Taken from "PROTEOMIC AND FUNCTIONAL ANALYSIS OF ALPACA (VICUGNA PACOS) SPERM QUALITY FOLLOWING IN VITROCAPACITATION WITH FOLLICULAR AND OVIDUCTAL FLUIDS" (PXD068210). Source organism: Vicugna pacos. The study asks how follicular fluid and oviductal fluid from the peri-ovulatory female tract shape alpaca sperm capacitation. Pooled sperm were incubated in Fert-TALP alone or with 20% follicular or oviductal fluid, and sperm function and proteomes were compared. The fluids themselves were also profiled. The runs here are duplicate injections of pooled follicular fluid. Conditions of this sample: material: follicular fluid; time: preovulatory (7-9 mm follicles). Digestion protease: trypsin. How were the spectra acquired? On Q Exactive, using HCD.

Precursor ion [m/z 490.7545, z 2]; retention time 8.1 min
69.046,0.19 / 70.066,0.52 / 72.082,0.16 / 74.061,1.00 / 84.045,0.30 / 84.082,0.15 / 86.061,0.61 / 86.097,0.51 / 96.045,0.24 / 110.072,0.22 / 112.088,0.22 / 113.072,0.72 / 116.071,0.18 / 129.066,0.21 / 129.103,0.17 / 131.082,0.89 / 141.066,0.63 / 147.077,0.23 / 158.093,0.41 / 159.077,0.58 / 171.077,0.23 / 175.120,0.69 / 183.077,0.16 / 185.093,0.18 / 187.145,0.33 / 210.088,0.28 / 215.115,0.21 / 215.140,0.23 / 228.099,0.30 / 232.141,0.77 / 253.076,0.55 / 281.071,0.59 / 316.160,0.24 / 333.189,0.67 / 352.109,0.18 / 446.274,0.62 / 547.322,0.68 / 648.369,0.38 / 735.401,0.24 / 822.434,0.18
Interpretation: GTSSTTLTGR, probability 0.99
Modified residues: none; Precursor error: +1.0 ppm; Explained intensity: 62%; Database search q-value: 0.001
Ion assignments: 74.061 T immonium; 86.097 L/I immonium; 112.088 R-17 immonium; 131.082 a2; 141.066 b2-18; 158.093 y1-17; 159.077 b2; 175.120 y1; 187.145 internal-TL-28; 215.115 y2-17; 215.140 internal-TL; 228.099 b3-18; 232.141 y2; 316.160 y3-17; 333.189 y3; 446.274 y4; 547.322 y5; 648.369 y6; 735.401 y7; 822.434 y8